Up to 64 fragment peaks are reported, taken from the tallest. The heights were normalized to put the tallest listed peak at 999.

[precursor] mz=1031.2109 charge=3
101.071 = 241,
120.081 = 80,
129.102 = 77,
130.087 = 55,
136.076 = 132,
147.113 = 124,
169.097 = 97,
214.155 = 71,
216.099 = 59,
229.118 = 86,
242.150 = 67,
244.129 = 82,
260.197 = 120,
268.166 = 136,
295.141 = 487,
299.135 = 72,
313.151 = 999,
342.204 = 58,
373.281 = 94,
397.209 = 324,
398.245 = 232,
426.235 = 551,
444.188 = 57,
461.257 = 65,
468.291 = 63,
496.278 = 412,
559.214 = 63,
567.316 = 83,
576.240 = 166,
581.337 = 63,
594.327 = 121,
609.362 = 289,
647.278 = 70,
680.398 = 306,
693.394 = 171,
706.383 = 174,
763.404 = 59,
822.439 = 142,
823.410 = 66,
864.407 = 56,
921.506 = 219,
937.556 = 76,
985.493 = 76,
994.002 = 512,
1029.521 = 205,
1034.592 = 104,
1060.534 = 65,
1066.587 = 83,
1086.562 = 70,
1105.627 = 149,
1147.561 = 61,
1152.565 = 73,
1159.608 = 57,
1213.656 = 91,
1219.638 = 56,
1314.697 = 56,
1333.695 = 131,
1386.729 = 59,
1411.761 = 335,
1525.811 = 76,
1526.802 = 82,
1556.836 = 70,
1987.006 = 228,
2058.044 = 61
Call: PSQLPAVEVIAPGGSYNPTFEDHQALLLK
Certainty: 99%
PTMs: none; Matched intensity: 83%; Bonds covered: 17 of 28; Neutral mass: 3090.611 Da; Order taken from the database: P1-Q3, P5-A6, P12-Y16, D22-L26
Identified fragments: b3 (313.151), b4 (426.235), y18++ (994.002), b3-H2O (295.141), internal PAVEV (496.278), y12 (1411.761), internal PAVE (397.209), internal PAVEVI (609.362), immonium Q (101.071), y18 (1987.006), b9 (921.506), y19++ (1029.521), y12++ (706.383), b7 (693.394), internal PGGSYN (576.240), b11 (1105.627), b8 (822.439), internal PAV (268.166), immonium Y (136.076), y25++ (1333.695), y1 (147.113), b6 (594.327), y2 (260.197), b10 (1034.592), internal PA (169.097), y3 (373.281), y10 (1213.656), internal VE (229.118), y9 (1066.587), y13 isotope (1526.802), immonium F (120.081), y1-H2O (129.102), y18-NH3++ (985.493), y13 (1525.811), y8 (937.556), internal PGGS (299.135), internal QL-CO (214.155), internal QL (242.150), y19 (2058.044), internal SQ (216.099), b15-NH3 (1386.729), y13++ (763.404), internal EVI (342.204), y11 (1314.697), y1-NH3 (130.087)

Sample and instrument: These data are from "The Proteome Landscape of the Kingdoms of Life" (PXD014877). Experimental condition: organism: Gallus gallus; fraction: high-pH fraction 7. Proteins were proteolysed with trypsin. The instrument was Q Exactive, and the fragmentation method was HCD.